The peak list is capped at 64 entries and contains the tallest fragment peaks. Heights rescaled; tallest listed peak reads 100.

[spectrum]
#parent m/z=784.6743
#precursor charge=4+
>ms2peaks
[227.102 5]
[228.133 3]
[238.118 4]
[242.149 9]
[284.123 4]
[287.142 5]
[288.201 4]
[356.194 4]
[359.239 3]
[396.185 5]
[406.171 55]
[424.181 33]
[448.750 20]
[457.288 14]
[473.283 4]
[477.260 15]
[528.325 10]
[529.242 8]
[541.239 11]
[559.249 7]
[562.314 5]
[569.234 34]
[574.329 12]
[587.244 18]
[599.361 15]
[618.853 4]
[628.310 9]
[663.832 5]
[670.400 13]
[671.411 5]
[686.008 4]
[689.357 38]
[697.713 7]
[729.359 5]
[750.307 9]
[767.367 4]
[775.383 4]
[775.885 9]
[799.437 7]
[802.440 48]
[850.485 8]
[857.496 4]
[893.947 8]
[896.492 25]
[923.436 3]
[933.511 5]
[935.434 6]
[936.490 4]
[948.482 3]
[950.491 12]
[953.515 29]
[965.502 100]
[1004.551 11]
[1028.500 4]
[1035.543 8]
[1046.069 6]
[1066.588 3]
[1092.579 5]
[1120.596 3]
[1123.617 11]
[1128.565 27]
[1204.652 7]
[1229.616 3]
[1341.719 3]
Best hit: (ac)-MLQNVTPHKLPGEGNAGLLGLGPEAAAPGKR
Match confidence: confident
Calculated mass: 3134.6659 Da
Matched intensity: 34%
From protein: Bromodomain-containing protein 2 (Brd2, Q7JJ13)
Location: 1-31
Species: Mus musculus
Ions assigned: [(457.288, "y4"), (528.325, "y5"), (599.361, "y6"), (670.400, "y7"), (799.437, "y8"), (896.492, "y9"), (448.750, "y9++"), (953.515, "y10"), (477.260, "y10++"), (1066.588, "y11"), (1123.617, "y12"), (562.314, "y12++"), (618.853, "y13++"), (287.142, "b2"), (529.242, "b4"), (628.310, "b5"), (729.359, "b6"), (1204.652, "b10"), (893.947, "b17++"), (950.491, "b18++"), (1035.543, "b20++"), (1120.596, "b22++"), (936.490, "y10-NH3"), (228.133, "internal GLG"), (242.149, "internal AGL"), (284.123, "internal PGE"), (356.194, "internal LQN"), (671.411, "y7 M+1")]

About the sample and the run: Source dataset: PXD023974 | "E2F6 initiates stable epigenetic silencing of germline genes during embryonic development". Source organism: Mus musculus. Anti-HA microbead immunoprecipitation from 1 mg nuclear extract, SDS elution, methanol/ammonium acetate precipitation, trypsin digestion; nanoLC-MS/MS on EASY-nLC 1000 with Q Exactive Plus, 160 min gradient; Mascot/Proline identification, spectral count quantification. Experimental condition: strain: E14TG2a embryonic stem cells; material: nuclear extract; genotype: control (no tagged E2F6); treatment: anti-HA immunoprecipitation. MS used: Q Exactive Plus.